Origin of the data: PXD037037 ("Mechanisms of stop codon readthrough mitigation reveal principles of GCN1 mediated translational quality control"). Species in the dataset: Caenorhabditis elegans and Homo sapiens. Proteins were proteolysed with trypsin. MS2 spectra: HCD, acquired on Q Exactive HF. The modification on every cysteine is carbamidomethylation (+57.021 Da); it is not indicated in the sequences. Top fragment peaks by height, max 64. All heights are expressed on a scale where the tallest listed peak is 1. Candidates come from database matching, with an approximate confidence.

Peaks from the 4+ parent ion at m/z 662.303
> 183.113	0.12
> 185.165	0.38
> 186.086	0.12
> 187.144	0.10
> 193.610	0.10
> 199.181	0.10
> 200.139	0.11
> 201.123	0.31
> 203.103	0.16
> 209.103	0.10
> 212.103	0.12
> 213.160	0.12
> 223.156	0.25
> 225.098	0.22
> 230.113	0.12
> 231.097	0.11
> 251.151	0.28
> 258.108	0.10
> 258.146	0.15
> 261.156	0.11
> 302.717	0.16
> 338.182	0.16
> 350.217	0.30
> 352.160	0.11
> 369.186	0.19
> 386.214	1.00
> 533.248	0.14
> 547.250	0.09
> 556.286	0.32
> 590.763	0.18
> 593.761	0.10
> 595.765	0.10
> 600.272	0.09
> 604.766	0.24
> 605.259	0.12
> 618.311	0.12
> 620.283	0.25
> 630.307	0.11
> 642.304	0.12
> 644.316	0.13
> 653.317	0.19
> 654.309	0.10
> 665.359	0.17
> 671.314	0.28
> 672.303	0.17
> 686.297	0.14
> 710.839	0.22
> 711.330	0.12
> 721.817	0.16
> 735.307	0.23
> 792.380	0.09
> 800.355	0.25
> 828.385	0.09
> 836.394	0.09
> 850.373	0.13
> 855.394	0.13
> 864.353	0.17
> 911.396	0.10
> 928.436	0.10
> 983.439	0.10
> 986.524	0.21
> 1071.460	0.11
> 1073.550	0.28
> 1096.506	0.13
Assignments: y(3) at 386.214 | y(3)²⁺ at 193.610 | y(4) at 533.248 | y(5) at 620.283 | y(6) at 735.307 | y(7) at 864.353 | b(2) at 213.160 | b(3) at 350.217 | b(6) at 665.359 | b(11)²⁺ at 642.304 | b(12)²⁺ at 710.839 | b(13)²⁺ at 792.380 | y(3)-NH3 at 369.186 | y(5)-CH4SO at 556.286 | y(6)-CH4SO at 671.314 | y(7)-CH4SO at 800.355 | a(2) at 185.165 | HSI internal at 338.182
Proposed sequence: IVHSIDFYNHGHYAQEDSM[Oxidation]PNR
How sure: very strong, 99%
Mods: oxidation on M19; Chemical formula: C115H164N34O37S; Theoretical neutral mass: 2645.1717 Da; Bonds covered: 11 of 21; Protein: Serrate RNA effector molecule homolog (srrt-1, Q966L5); Residues: 469-490; Species: Caenorhabditis elegans; Measured neutral mass: 2645.183 Da; Stretches of unproven order: I1-V2, S4-D6, F7-G11, A14-Q15, P20-R22